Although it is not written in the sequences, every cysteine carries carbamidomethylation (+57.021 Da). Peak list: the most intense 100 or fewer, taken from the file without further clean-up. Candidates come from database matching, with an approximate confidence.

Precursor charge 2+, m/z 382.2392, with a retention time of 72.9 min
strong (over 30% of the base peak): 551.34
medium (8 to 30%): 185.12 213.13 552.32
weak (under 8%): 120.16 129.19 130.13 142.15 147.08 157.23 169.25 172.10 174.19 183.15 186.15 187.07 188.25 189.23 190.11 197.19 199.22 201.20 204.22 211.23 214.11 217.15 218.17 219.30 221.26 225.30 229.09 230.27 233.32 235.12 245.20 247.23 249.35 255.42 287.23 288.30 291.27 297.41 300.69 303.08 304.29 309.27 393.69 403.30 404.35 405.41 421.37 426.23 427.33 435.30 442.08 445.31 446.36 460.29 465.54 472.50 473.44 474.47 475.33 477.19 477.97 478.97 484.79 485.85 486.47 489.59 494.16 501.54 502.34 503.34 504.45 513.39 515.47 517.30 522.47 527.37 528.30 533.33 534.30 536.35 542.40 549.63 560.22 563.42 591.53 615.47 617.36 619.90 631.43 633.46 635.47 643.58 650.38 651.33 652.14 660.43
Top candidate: IVFISGK - 99%
PTMs: none
Precursor mass error: -0.2 ppm
Bond coverage: 3 of 6
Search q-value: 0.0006
Order not shown by the fragments: I4-K7
Peak annotations: a_2 (185.12); b_2 (213.13); y_4 (404.35); y_4 isotope (405.41); y_5 (551.34); y_5 isotope (552.32); y_6-NH3 (633.46); y_6 (650.38); y_6 isotope (651.33)

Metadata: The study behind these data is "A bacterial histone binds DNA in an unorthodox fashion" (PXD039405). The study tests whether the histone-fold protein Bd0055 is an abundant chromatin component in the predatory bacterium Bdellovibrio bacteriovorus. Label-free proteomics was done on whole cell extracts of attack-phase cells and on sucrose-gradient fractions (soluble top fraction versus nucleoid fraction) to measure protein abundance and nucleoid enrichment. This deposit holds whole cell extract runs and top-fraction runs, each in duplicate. The proteins were cleaved with trypsin. How were the ions fragmented? By CID. MS2 resolution: low (0.5 m/z tolerance).